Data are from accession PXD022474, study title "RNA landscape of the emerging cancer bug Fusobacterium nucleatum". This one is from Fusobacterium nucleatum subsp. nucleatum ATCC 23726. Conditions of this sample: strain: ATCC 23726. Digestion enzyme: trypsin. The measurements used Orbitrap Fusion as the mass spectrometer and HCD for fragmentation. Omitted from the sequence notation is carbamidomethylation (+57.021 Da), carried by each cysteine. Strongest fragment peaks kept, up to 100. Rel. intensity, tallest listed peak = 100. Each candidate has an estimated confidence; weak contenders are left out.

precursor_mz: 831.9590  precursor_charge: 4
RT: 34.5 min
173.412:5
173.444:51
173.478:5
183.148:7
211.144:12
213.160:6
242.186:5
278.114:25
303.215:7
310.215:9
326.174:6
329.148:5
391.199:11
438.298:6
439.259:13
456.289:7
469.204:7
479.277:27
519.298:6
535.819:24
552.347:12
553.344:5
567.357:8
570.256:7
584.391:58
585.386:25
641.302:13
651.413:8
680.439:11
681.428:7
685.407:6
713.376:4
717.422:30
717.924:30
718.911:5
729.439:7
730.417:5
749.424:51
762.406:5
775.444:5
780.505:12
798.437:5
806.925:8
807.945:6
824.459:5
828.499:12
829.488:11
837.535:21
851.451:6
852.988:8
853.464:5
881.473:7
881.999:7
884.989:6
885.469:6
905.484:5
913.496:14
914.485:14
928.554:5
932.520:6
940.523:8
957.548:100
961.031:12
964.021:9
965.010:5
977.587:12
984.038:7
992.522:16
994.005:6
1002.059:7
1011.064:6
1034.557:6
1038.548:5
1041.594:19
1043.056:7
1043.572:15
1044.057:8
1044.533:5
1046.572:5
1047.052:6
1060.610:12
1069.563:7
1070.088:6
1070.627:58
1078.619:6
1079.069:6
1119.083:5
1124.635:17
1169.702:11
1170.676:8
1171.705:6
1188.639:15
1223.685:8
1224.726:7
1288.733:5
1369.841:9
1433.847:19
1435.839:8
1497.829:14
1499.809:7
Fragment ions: 183.148 internal-PL-CO, 211.144 internal-PL, 213.160 internal-LV, 242.186 internal-LK, 278.114 b2, 303.215 y2, 310.215 internal-PLV, 326.174 internal-DPL, 329.148 internal-GGVD, 391.199 b3, 439.259 internal-PLVE, 479.277 b8++, 519.298 b4, 535.819 b9++, 567.357 y5-NH3, 584.391 y5, 651.413 internal-PLVEIV, 717.422 y14-CH4SO++, 717.924 y14-CH4SO++ 13C, 729.439 b6, 749.424 y14++, 780.505 y7, 798.437 b16-H2O++, 806.925 y15++, 828.499 b7, 837.535 y8, 884.989 y17++, 905.484 b18-H2O++, 913.496 y18++, 914.485 b18++, 940.523 b8-NH3, 957.548 b8, 964.021 y19++, 992.522 y20++, 1011.064 b20-NH3++, 1034.557 y21-NH3++, 1041.594 y10, 1043.056 y21++, 1060.610 b21-NH3++, 1069.563 y22-H2O++, 1070.627 b9, 1119.083 y23-H2O++, 1124.635 y11-CH4SO, 1169.702 b10, 1188.639 y11, 1223.685 b11-NH3, 1433.847 y14-CH4SO, 1497.829 y14
Match: YNLKPLVEIVATGTGGVDPLVM(ox)GM(ox)GPVPAIRK - very strong
Modifications: oxidation on M22 and oxidation on M24
Molecular formula: C149H250N38O43S2
Mass error: +2.5 ppm
Intensity explained: 65%
Bonds covered: 21 of 31
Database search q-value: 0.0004
Source protein: Acetyl-CoA C-acetyltransferase (atoB, D5RE94)
Stretches of unproven order: Y1-N2, P5-L6, G16-V17, P19-V21, G23-M24, P26-V27, P28-I30, R31-K32